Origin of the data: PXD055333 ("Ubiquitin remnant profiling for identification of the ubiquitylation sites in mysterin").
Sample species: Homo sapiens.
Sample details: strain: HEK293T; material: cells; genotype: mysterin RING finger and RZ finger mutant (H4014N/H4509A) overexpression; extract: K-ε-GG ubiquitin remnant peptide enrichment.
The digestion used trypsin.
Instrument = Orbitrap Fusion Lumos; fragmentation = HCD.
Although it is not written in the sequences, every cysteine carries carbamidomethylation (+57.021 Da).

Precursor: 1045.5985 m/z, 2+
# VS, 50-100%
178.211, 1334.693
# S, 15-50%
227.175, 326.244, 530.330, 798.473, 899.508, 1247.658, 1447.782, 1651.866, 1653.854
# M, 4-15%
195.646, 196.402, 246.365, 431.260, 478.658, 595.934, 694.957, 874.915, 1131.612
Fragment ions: 798.473 -> y8, 899.508 -> y9 +T, 1247.658 -> y12 +GYQ, 1334.693 -> y13 +S, 1447.782 -> y14 +I, 1651.866 -> y16 +GF, 227.175 -> b2 +LI, 326.244 -> b3 +V
What it could be:
1. LIVIGFISGYQTPTGLSPVK	90%
Mods: none
Error: +0.1 ppm
Bond coverage: 8 of 19
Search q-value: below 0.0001
Organism: Homo sapiens
Residues the ladder does not order: G5-F6, G9-Q11, P13-K20